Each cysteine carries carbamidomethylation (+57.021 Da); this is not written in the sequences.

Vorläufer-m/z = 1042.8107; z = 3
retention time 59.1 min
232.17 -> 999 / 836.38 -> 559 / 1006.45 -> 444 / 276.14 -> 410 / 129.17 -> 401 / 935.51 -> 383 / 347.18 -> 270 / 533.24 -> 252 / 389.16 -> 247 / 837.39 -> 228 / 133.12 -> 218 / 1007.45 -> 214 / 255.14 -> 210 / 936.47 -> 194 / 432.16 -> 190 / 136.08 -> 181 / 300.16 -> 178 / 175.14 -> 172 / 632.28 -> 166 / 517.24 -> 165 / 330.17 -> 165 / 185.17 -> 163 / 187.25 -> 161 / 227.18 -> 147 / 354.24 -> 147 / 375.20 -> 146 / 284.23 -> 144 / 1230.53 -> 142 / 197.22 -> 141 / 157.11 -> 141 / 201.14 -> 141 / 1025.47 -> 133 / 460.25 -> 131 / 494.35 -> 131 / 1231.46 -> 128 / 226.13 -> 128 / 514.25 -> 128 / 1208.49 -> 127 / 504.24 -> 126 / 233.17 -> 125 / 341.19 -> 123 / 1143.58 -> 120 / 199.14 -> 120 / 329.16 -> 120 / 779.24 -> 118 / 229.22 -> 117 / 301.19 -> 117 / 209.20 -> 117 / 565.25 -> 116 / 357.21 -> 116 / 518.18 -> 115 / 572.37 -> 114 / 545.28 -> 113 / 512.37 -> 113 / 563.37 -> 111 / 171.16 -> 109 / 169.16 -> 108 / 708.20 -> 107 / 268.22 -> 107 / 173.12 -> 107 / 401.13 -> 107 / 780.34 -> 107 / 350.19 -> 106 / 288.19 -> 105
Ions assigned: 175.14 is y1 +R, 232.17 is y2 +G, 347.18 is y3 +N(deam), 533.24 is y5 +GE, 632.28 is y6 +V, 779.24 is y7 +F, 836.38 is y8 +G, 935.51 is y9 +V, 1006.45 is y10 +A, 1143.58 is y11 +H, 572.37 is y11++, 1230.53 is y12 +S, 157.11 is b2 +GV, 432.16 is b4 +CD, 545.28 is b5 +L, 1208.49 is b11, 329.16 is y3-H2O, 330.17 is y3-NH3, 129.17 is a2, 517.24 is a5, 136.08 is imm. Y, 837.39 is y8 iso1, 936.47 is y9 iso1, 1007.45 is y10 iso1, 1231.46 is y12 iso1
Peptide call: GVCDLADKYDALVM(ox)VDDSHAVGFVGEN(deam)GR (confidence 0.98)
PTMs: oxidation on M14 and deamidation on N27; Mass error: +1.0 ppm; Share of listed intensity explained: 53%; Backbone bonds with an ion: 15 of 28; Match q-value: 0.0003; Protein: 2-amino-3-ketobutyrate coenzyme A ligase (kbl, P0AB78); Organism: Escherichia coli; Stretches of unproven order: G1-V2, C3-D4, A6-A11, L12-D17, G25-E26

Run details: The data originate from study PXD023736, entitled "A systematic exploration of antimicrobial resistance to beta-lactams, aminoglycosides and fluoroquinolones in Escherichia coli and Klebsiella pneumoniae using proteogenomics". The analysed material came from Escherichia coli. Recorded for this sample: material: cell pellet; medium: Mueller-Hinton II broth; time: overnight culture. The digestion used trypsin. Spectra from Orbitrap Fusion Lumos, fragmentation method HCD. Expect fragment mass errors of up to 0.5 m/z.